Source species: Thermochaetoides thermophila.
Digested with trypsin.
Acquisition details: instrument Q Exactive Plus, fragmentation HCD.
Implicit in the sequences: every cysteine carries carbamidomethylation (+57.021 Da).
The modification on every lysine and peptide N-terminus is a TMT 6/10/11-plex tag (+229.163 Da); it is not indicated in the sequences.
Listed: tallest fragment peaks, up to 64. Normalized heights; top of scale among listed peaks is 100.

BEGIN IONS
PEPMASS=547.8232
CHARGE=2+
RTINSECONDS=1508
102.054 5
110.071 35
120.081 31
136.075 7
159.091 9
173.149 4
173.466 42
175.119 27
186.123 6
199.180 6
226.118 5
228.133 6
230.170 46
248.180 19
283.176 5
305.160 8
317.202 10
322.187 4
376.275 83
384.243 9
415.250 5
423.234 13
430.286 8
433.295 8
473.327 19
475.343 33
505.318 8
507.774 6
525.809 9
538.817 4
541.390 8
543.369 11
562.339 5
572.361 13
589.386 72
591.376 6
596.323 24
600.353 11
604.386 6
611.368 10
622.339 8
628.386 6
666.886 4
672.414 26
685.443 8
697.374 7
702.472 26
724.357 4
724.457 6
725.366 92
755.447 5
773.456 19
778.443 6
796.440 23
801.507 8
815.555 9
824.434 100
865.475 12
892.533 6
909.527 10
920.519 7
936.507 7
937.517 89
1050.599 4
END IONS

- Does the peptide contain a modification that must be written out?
  None to report.

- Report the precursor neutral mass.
  The value is 1093.632 Da, the product of (m/z − 1.00728) and 2.

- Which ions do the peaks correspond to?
  102.054: immonium E, 120.081: immonium F, 175.119: y1, 230.170: whole tag, 305.160: y2-17, 317.202: b1, 322.187: y2, 423.234: y3, 430.286: b2, 538.817: precursor-18(2+), 543.369: b3, 672.414: b4, 755.447: b5-18, 773.456: b5, 778.443: y6, 892.533: a6, 920.519: b6

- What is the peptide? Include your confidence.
  SLLETFR
Confidence: 99%

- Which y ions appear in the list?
  y1, y2, y3 and y6.